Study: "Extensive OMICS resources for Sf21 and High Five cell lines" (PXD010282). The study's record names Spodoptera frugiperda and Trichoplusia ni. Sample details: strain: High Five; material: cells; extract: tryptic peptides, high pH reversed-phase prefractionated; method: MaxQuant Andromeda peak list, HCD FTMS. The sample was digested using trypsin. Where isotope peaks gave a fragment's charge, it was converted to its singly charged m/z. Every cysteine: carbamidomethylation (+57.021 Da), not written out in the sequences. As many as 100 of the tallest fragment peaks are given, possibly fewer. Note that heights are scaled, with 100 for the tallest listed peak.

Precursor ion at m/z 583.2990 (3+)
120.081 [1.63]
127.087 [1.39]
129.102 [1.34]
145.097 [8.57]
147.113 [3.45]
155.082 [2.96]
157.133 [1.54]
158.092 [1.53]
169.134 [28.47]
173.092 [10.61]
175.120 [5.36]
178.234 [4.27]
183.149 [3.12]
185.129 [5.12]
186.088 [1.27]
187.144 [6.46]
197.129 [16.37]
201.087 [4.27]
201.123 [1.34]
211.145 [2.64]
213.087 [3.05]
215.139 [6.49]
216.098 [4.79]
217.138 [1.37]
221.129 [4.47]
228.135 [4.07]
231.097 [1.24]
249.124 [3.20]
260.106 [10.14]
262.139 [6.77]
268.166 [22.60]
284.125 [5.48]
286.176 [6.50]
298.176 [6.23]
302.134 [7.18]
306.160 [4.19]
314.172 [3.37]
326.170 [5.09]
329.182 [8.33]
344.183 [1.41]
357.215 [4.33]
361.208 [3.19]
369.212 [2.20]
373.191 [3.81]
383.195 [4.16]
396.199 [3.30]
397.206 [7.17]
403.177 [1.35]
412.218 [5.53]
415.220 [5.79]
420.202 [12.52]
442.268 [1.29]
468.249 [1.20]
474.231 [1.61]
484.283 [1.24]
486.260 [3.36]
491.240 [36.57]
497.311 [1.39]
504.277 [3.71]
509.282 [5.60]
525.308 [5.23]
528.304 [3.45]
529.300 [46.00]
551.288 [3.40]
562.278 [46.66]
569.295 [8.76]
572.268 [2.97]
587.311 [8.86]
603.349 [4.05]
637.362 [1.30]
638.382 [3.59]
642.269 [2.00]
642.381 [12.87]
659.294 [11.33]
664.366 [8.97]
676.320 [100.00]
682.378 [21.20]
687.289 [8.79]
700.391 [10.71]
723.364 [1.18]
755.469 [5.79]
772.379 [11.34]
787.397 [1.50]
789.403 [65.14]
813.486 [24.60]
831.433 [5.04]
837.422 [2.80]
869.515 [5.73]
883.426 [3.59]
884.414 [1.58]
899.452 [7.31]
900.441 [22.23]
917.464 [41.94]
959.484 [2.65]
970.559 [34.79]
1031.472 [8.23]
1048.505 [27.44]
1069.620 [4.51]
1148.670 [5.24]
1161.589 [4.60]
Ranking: {"ATLAETLMQLNAANMR": "99%"}
Modified residues: none
Formula: C72H126N22O24S2
Mass error: -0.3 ppm
Protein's organism: Trichoplusia ni
Observed mass: 1746.875 Da
Marked peaks:
175.120	y1
306.160	y2
420.202	y3
491.240	y4
562.278	y5
676.320	y6
789.403	y7
917.464	y8
1048.505	y9
1161.589	y10
173.092	b2
286.176	b3
357.215	b4
486.260	b5
587.311	b6
700.391	b7
831.433	b8
959.484	b9
158.092	y1-NH3
403.177	y3-NH3
659.294	y6-NH3
772.379	y7-NH3
900.441	y8-NH3
1031.472	y9-NH3
155.082	b2-H2O
268.166	b3-H2O
468.249	b5-H2O
569.295	b6-H2O
682.378	b7-H2O
145.097	a2
157.133	internal-LA-CO
185.129	internal-LA
186.088	internal-NA
187.144	internal-TL-CO
197.129	internal-TL-H2O
201.087	internal-AE
213.087	internal-ET-H2O
215.139	internal-TL
228.135	internal-LN
231.097	internal-ET
260.106	internal-MQ
284.125	internal-AET-H2O
302.134	internal-AET
314.172	internal-LAE
326.170	internal-ETL-H2O
344.183	internal-ETL
373.191	internal-LMQ
415.220	internal-TLAE